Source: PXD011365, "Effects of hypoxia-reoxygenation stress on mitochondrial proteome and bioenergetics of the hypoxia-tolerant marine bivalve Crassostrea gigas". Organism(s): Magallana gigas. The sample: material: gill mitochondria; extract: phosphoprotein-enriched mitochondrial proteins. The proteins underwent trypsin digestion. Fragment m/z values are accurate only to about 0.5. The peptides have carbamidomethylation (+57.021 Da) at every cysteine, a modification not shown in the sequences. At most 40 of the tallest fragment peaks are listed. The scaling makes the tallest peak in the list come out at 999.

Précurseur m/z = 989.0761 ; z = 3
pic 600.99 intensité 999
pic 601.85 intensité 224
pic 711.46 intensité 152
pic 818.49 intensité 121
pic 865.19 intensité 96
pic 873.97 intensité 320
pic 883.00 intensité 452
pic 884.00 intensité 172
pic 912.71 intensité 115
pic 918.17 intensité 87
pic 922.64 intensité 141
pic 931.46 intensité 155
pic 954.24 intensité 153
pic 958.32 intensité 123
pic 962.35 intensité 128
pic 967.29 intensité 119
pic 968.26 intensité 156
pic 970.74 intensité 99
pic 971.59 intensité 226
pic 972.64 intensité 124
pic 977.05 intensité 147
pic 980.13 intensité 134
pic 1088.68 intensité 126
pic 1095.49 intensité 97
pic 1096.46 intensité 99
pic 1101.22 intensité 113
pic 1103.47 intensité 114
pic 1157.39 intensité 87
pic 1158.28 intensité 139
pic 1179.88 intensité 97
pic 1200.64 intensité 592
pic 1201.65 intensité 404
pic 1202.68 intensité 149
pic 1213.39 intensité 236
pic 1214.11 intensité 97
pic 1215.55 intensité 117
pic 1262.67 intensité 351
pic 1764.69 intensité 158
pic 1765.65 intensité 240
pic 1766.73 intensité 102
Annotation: 1103.47 = y9; 1200.64 = y10 +P; 600.99 = y10(2+); 818.49 = b13(2+); 1764.69 = b14 +E; 883.00 = b14(2+); 931.46 = b15(2+) +P; 980.13 = b16(2+) +P; 1158.28 = b19(2+) +QID; 1095.49 = y18-H2O(2+); 873.97 = b14-H2O(2+); 1201.65 = y10 iso1
First choice: KPDDWDDEM[Oxidation]DGEWEPPQIDNPEYK as its M+1 isotope 0.55; something else 0.45